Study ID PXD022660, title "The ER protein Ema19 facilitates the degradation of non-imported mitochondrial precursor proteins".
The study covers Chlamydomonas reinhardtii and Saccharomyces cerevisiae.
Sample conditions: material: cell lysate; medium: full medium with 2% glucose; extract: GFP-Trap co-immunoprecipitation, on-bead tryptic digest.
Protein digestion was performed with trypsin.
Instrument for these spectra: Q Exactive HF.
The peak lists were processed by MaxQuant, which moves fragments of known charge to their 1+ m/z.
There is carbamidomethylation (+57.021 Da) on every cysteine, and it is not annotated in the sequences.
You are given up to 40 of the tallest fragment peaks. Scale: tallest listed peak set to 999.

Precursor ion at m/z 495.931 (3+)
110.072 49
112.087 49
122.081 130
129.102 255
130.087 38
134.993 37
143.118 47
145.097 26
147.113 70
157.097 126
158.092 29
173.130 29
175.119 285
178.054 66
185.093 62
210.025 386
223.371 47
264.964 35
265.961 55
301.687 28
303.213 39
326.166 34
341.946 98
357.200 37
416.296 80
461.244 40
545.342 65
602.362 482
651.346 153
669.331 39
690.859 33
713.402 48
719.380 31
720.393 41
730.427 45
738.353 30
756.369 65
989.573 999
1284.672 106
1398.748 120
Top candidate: SPGRPSSSQGEIKR
Confidence: confident, 99%
Molecular formula: C60H104N22O22
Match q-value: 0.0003
Source protein: Proteasome activator BLM10 (BLM10, P43583)
Location: 29-42
Neutral mass: 1484.771 Da
Order taken from the database: G3-S7
Assigned peaks: 175.119 (y_1), 303.213 (y_2), 416.296 (y_3), 545.342 (y_4), 602.362 (y_5), 301.687 (y_5^2+), 730.427 (y_6), 651.346 (y_12^2+), 1398.748 (y_13), 185.093 (b_2), 669.331 (b_7), 756.369 (b_8), 158.092 (y_1-17), 713.402 (y_6-17), 357.200 (y_6-17^2+), 1284.672 (y_12-17), 690.859 (y_13-18^2+), 326.166 (b_7-18^2+), 738.353 (b_8-18), 157.097 (a_2), 112.087 (immonium R-17)